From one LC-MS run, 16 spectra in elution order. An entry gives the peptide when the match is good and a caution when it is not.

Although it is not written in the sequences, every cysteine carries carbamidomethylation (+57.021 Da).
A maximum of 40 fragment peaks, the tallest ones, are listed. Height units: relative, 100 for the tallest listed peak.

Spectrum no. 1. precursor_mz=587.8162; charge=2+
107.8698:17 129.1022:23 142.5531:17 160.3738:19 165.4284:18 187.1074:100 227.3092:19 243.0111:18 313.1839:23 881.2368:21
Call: none found

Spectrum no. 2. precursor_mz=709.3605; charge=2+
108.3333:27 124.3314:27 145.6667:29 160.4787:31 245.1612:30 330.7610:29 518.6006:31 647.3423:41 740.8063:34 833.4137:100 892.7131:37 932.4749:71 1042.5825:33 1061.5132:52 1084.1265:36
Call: IGGQEVGEGSVQTR selected as M+1 (high, 90%)
Order not fixed by the main ion series: I1-Q4, G7-E8, G9-R14
Peaks accounted for: y6 at 647.3423, y8 at 833.4137, y9 at 932.4749, y10 at 1061.5132

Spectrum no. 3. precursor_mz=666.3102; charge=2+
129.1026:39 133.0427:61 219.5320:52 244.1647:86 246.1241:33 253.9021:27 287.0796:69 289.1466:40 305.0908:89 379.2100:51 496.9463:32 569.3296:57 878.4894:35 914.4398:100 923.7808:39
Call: GSCITEDPVEPK (high, 90%)
Order not fixed by the main ion series: G1-C3, T5-D7, P8-E10, P11-K12
Peaks accounted for: y1-18 at 129.1026, imm(C(cam)) at 133.0427, y2 at 244.1647, b3-18 at 287.0796, b3 at 305.0908, y5 at 569.3296, y8 at 914.4398

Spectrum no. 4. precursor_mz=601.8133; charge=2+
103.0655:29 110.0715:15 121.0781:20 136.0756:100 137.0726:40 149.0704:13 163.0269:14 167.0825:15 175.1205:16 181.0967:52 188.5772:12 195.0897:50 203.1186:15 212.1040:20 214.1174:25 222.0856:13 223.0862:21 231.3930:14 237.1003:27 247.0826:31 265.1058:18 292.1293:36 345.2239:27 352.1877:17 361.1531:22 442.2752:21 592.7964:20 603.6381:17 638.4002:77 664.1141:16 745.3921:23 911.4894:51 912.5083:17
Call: YQTGDPVPVAR (very high, 99%)
Order not fixed by the main ion series: Y1-Q2, T3-D5, P6-V7, V9-A10
Peaks accounted for: imm(Y) at 136.0756, y1 at 175.1205, b2 at 292.1293, y3 at 345.2239, y4 at 442.2752, prec-18^2 at 592.7964, y6 at 638.4002, y9 at 911.4894

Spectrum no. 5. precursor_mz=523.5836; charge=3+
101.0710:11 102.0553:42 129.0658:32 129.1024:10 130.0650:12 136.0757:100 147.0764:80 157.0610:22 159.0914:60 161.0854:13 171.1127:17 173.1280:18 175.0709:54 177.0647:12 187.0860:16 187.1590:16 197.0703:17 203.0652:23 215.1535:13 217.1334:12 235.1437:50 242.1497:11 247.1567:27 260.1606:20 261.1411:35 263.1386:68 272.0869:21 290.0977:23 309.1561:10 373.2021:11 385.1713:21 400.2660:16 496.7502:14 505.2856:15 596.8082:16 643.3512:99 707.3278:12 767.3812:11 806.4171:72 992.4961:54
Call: SSSDSIWYGADRPK (high, 90%)
Order not fixed by the main ion series: S3-D4, S5-I6, G9-D11, R12-K14
Peaks accounted for: int. GA-28 at 101.0710, int. GA at 129.0658, y1-18 at 129.1024, imm(Y) at 136.0757, a2 at 147.0764, b2-18 at 157.0610, imm(W) at 159.0914, b2 at 175.0709, int. SD at 203.0652, int. SSD-18 at 272.0869, int. SSD at 290.0977, y3 at 400.2660, y8^2 at 496.7502, y10^2 at 596.8082, y6 at 643.3512, y7 at 806.4171, y8 at 992.4961

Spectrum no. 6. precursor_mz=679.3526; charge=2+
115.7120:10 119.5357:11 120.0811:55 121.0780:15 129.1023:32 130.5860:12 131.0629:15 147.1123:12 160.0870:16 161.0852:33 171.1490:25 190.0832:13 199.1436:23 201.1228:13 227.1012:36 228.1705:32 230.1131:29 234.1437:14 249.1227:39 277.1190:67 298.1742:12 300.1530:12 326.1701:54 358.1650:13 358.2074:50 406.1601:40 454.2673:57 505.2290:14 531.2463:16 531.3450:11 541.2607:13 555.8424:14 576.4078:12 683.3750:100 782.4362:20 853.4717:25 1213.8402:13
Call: FEEVAVPEVKPN (very high, 99%)
Order not fixed by the main ion series: F1-E2, P7-V9, P11-N12
Peaks accounted for: imm(F) at 120.0811, int. PE at 227.1012, int. VK at 228.1705, y2 at 230.1131, a2 at 249.1227, b2 at 277.1190, int. EVA at 300.1530, int. VPE at 326.1701, y3 at 358.2074, b3 at 406.1601, int. PEVK at 454.2673, b4 at 505.2290, y6 at 683.3750, y7 at 782.4362, y8 at 853.4717

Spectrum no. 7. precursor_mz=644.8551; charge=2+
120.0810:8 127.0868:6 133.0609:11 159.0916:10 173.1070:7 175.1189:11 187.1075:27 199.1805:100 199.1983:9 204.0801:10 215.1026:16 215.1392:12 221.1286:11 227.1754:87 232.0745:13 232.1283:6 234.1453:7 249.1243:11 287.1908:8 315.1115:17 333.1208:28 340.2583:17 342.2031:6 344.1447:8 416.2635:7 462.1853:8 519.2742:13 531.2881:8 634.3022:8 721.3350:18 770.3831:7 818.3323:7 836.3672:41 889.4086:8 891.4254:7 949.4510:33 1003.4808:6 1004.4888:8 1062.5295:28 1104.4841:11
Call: LIIIDSN(deam)GDISK (very high, 99%)
Order not fixed by the main ion series: G8-I10, S11-K12
Peaks accounted for: a2 at 199.1805, b2 at 227.1754, y2 at 234.1453, b3 at 340.2583, int. IID at 342.2031, y5 at 519.2742, y6 at 634.3022, y7 at 721.3350, y8 at 836.3672, y9 at 949.4510, y10 at 1062.5295

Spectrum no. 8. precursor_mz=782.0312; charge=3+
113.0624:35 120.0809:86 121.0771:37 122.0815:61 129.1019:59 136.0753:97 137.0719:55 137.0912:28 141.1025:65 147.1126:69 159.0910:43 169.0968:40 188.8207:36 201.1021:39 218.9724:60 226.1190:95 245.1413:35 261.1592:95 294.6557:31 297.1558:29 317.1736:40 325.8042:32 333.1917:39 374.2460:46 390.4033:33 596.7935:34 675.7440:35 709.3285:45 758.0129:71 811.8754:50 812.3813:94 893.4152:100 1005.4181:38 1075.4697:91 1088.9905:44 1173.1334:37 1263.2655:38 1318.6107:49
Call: APGANFYPVDMDKEEFQAWK selected as M+1 (high, 85%)
Order not fixed by the main ion series: N5-F6, P8-A18
Peaks accounted for: imm(F) at 120.0809, y1-18 at 129.1019, imm(Y) at 136.0753, a2 at 141.1025, y1 at 147.1126, imm(W) at 159.0910, b2 at 169.0968, b3 at 226.1190, b4 at 297.1558, y2 at 333.1917, y19^3 at 758.0129, y13^2 at 811.8754, y13^2 13C at 812.3813, y14^2 at 893.4152

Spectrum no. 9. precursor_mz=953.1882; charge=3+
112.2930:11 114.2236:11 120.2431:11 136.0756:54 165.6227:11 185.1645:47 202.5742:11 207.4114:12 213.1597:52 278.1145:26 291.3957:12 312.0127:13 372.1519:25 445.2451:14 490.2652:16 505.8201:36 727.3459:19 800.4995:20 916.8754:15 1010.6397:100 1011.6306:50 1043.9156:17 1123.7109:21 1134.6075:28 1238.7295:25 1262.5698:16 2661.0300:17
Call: VLYNVNEQISTEDIDIPLTTVRPVK selected as M+1 (high, 90%)
Order not fixed by the main ion series: V1-L2, Y3-N4, N6-D15, P17-L18, T19-K25
Peaks accounted for: imm(Y) at 136.0756, a2 at 185.1645, b2 at 213.1597, int. YN at 278.1145, int. NEQ at 372.1519, b4 at 490.2652, y9^2 at 505.8201, y7 at 800.4995, y9 at 1010.6397, y10 at 1123.7109, y20^2 at 1134.6075

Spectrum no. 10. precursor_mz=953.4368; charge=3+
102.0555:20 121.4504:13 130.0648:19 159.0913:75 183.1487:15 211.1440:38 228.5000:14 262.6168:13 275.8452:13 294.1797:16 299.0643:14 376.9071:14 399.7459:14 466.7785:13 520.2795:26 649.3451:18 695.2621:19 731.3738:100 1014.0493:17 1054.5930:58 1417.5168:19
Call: KPEEWDDESDGEWEAPLIPNPEFK selected as M+1 (low, 60%)
Peaks accounted for: imm(E) at 102.0555, imm(W) at 159.0913, int. PL-28 at 183.1487, int. PL at 211.1440, y2 at 294.1797, y4 at 520.2795, y6 at 731.3738, y9 at 1054.5930, b12 at 1417.5168

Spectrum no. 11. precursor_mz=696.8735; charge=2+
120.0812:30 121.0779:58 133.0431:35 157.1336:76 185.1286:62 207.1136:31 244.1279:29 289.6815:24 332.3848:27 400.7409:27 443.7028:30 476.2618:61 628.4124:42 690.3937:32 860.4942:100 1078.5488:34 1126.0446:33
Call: ALESMGLTLPFGR selected as M+1 (high, 90%)
Order not fixed by the main ion series: A1-L2, E3-M5, G6-L7, T8-L9, P10-R13
Peaks accounted for: imm(F) at 120.0812, a2 at 157.1336, b2 at 185.1286, y4 at 476.2618, y6 at 690.3937, y8 at 860.4942

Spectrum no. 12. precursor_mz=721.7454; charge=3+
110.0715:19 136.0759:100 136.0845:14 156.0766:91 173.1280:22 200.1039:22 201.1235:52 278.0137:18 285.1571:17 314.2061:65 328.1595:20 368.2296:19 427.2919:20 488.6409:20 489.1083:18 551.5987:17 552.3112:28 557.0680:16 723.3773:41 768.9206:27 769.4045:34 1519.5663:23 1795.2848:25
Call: SIILLSPPGLAPHEADALVLH (high, 90%)
Order not fixed by the main ion series: S1-I2, L5-L18, V19-L20
Peaks accounted for: imm(H) at 110.0715, y1 at 156.0766, a2 at 173.1280, b2 at 201.1235, b3 at 314.2061, y3 at 368.2296, b4 at 427.2919

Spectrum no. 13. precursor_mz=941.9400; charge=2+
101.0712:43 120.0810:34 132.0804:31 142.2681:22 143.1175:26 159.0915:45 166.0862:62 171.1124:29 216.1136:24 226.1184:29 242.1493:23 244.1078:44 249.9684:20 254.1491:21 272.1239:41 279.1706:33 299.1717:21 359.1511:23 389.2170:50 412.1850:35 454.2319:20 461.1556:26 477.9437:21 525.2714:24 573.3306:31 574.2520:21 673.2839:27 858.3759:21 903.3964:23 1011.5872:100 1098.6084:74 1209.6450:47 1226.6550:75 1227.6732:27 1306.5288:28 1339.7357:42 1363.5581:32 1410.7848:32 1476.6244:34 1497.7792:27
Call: GWGCITDKDSADGLQLF (very high, 99%)
Order not fixed by the main ion series: G1-W2, G3-C4, T6-D12
Peaks accounted for: imm(Q) at 101.0712, imm(F) at 120.0810, imm(W) at 159.0915, y1 at 166.0862, a2 at 216.1136, b2 at 244.1078, y2 at 279.1706, int. GLQ at 299.1717, y3-18 at 389.2170, b4 at 461.1556, b5 at 574.2520, b13-18^2 at 673.2839, b12 at 1306.5288, b13 at 1363.5581, b14 at 1476.6244

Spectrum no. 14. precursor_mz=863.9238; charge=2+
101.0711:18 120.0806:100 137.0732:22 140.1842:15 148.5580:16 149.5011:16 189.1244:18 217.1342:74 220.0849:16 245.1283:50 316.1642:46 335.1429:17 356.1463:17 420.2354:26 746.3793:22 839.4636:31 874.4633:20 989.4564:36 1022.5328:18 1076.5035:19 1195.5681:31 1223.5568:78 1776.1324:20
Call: VRDFEVQDSFPFAIG (high, 90%)
Order not fixed by the main ion series: V1-V6, Q7-D8, P11-A13, I14-G15
Peaks accounted for: imm(Q) at 101.0711, imm(F) at 120.0806, y2 at 189.1244, int. PFA at 316.1642, b6 at 746.3793, b8 at 989.4564, b9 at 1076.5035, a10 at 1195.5681, b10 at 1223.5568

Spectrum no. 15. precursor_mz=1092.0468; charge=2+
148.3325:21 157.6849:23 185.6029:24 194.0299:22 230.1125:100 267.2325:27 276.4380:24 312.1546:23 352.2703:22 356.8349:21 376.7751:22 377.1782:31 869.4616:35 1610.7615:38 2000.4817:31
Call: RWADIINPGCVNVDPVFPN (low, 60%)
Peaks accounted for: y2 at 230.1125, int. VDP at 312.1546, y3 at 377.1782, b7 at 869.4616, b14 at 1610.7615

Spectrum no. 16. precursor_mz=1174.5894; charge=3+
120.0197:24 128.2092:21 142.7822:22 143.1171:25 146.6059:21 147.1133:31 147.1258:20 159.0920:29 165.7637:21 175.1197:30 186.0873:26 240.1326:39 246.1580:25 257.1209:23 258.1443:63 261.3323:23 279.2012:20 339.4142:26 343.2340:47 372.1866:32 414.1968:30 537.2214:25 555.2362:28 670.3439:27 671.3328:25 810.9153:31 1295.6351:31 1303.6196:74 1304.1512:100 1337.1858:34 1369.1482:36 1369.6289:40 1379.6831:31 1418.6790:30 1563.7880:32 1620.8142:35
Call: ISGINAEVMPGQWEFQIGPAGPLEVGDHVM(ox)VAR selected as M+1 (high, 85%)
Order not fixed by the main ion series: I1-G3, I4-E7, P10-I17, P19-V31
Peaks accounted for: imm(W) at 159.0920, y1 at 175.1197, b3-18 at 240.1326, y2 at 246.1580, b3 at 258.1443, int. SGIN at 372.1866, int. NAEV at 414.1968, y16^2 at 810.9153, y24^2 at 1303.6196, y25^2 at 1369.1482, y26^2 at 1418.6790, y15 at 1563.7880, y16 at 1620.8142

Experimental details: Organism: Physcomitrium patens. Sample conditions: material: protonema; treatment: low light; mixed genotypes: wild type background (plastid roGFP2 sensor line) and gr1 knockout. Digestion: trypsin. The peptide ions were fragmented by HCD; the mass spectrometer was Q Exactive.